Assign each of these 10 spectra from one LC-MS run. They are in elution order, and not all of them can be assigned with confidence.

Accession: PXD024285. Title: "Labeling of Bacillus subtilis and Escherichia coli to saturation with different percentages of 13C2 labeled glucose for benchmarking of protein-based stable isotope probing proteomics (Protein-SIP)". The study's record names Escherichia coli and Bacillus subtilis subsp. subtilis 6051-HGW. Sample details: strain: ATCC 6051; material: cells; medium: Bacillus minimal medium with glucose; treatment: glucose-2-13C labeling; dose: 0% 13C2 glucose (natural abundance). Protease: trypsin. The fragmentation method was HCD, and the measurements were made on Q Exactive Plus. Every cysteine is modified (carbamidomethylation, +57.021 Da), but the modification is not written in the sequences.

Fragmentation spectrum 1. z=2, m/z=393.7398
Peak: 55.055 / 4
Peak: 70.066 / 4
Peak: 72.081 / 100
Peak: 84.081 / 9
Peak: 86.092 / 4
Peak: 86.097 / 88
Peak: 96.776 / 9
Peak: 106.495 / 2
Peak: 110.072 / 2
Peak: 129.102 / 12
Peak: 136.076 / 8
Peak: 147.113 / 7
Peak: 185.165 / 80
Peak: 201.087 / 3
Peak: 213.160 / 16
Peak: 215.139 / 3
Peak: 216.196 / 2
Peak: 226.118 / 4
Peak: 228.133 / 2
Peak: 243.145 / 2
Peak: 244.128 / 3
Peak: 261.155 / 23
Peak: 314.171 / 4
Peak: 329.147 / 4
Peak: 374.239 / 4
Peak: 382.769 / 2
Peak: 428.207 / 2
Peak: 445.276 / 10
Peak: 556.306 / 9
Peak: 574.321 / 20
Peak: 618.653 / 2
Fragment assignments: 147.113 y1+ +K; 261.155 y2+ +N; 374.239 y3+ +I; 445.276 y4+ +A; 574.321 y5+ +E; 213.160 b2+ +VL; 129.102 y1-H2O+; 243.145 y2-H2O+; 244.128 y2-NH3+; 556.306 y5-H2O+; 185.165 a2+; 201.087 EA internal; 228.133 IN internal; 314.171 LEA internal; 72.081 imm(V); 84.081 imm(K-NH3); 86.097 imm(L/I)
Proposed peptide: VLEAINK, probability 0.90

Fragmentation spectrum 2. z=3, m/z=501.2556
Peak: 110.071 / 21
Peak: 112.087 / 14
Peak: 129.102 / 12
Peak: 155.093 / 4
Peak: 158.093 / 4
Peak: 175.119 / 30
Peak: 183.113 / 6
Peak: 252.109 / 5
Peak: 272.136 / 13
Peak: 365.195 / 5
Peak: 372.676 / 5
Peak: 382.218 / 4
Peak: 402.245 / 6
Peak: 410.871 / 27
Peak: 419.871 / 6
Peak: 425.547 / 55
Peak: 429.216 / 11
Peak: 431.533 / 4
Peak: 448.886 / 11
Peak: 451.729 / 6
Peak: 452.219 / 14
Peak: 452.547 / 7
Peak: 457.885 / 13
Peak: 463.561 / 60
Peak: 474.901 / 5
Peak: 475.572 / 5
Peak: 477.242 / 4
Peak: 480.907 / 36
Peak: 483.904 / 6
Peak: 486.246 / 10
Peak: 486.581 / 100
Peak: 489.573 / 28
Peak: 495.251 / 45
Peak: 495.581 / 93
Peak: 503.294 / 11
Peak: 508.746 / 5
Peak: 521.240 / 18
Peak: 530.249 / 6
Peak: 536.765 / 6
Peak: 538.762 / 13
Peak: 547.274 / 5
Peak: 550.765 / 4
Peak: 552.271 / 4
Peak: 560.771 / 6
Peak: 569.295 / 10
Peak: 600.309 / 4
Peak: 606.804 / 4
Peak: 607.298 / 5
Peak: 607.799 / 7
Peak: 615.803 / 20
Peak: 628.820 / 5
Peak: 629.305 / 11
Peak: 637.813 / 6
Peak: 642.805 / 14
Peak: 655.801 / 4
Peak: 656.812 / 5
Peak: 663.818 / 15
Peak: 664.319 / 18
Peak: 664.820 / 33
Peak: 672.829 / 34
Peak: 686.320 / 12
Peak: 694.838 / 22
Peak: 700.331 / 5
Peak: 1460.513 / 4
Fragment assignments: none made
Proposed peptide: no reliable match

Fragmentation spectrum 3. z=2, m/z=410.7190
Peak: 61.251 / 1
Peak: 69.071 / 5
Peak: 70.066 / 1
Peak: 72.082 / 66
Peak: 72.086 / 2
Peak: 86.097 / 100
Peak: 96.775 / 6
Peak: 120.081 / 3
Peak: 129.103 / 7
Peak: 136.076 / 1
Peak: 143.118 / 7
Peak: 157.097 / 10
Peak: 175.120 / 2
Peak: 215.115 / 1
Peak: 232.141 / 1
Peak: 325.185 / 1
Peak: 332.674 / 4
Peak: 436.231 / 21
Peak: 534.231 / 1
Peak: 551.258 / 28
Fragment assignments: none made
Proposed peptide: no reliable match

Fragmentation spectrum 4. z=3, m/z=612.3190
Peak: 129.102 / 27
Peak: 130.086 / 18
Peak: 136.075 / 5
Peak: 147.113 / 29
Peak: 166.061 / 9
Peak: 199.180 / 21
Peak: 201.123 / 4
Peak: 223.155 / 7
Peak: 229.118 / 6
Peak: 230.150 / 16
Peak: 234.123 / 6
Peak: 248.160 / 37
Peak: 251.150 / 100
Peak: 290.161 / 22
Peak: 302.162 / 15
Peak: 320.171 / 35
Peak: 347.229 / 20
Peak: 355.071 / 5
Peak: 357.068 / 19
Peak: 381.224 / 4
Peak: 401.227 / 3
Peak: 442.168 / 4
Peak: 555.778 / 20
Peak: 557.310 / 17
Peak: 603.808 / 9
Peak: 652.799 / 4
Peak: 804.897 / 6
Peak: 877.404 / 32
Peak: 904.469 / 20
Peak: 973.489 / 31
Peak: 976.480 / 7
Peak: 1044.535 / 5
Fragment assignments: none made
Proposed peptide: no confident match

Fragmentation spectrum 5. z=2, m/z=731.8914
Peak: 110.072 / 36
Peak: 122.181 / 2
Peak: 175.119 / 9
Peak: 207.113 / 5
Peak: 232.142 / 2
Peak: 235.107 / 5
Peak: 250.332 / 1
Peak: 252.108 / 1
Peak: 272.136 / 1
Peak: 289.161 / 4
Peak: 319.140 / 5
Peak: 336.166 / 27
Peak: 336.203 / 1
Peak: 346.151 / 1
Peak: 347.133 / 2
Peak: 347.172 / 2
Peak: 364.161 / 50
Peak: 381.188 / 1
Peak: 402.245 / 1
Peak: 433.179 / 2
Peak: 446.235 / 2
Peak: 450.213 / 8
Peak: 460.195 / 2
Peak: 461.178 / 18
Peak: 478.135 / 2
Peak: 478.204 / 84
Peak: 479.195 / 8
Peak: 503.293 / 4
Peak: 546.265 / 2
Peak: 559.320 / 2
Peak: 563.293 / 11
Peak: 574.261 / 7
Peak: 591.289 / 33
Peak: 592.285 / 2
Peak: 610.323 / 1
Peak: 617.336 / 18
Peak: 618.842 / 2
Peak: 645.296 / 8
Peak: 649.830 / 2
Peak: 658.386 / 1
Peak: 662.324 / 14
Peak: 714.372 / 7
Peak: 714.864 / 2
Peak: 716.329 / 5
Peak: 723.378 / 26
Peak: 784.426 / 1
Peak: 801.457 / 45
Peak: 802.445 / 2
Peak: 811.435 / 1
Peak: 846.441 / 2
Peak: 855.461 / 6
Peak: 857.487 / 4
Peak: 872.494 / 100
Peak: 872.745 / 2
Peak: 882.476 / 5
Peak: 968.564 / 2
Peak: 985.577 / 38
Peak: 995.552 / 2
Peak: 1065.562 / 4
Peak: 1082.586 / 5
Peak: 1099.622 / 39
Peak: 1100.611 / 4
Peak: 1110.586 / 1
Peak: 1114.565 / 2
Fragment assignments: none made
Proposed peptide: no reliable match

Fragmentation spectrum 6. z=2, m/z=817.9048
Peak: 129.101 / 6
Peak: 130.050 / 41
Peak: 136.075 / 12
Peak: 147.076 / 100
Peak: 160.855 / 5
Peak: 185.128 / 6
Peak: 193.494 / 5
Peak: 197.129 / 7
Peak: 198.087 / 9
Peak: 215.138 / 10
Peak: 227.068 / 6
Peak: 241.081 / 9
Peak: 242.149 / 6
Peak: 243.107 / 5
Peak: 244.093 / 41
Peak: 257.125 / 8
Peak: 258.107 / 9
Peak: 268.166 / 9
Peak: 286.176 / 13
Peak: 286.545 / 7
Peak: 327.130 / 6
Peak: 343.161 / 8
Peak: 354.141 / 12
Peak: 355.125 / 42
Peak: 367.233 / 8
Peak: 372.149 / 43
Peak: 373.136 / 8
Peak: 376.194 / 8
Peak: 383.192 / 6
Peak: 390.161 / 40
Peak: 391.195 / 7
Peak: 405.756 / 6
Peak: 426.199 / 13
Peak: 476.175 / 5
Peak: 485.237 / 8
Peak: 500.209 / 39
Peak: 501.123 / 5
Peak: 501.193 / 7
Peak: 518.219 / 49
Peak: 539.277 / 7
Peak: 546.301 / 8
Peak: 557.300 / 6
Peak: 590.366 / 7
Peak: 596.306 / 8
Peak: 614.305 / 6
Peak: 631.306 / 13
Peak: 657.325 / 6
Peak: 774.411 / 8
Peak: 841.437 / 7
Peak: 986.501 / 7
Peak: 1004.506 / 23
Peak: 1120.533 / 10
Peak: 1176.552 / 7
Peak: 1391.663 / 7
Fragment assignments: none made
Proposed peptide: not identified

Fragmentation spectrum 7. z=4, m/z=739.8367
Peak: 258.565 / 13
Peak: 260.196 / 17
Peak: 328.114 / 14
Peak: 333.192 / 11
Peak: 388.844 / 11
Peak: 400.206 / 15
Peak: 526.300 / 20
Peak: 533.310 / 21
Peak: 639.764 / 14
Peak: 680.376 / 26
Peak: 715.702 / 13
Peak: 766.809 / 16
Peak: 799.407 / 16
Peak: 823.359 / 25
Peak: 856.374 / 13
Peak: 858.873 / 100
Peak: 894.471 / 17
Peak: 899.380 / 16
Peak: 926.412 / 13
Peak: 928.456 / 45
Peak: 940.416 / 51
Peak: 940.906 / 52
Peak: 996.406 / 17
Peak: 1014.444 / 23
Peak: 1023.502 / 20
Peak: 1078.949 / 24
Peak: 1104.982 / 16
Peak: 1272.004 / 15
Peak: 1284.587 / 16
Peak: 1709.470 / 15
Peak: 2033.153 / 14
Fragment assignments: none made
Proposed peptide: none found

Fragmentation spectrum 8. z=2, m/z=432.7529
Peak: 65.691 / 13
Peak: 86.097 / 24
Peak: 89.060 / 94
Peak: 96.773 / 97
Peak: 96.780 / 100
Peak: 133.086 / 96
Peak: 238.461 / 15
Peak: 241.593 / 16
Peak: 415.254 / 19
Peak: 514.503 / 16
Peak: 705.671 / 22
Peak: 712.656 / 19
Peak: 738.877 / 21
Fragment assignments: none made
Proposed peptide: unassigned

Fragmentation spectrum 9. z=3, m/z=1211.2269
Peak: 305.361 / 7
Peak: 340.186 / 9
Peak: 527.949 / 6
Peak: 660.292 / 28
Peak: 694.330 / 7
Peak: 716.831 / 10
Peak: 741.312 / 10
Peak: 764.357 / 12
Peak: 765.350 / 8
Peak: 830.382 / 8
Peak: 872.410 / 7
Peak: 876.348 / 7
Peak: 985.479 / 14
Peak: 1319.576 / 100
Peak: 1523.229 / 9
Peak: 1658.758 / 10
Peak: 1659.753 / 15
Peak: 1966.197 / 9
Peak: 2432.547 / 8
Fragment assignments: none made
Proposed peptide: unknown

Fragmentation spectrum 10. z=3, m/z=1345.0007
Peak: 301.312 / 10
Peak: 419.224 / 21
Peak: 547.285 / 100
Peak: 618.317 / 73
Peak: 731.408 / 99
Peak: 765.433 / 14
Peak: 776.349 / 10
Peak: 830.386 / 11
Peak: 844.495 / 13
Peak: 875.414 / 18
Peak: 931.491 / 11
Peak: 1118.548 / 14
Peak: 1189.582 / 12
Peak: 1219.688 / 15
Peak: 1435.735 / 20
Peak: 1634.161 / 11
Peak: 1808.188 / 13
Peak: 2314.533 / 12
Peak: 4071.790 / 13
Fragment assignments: none made
Proposed peptide: none found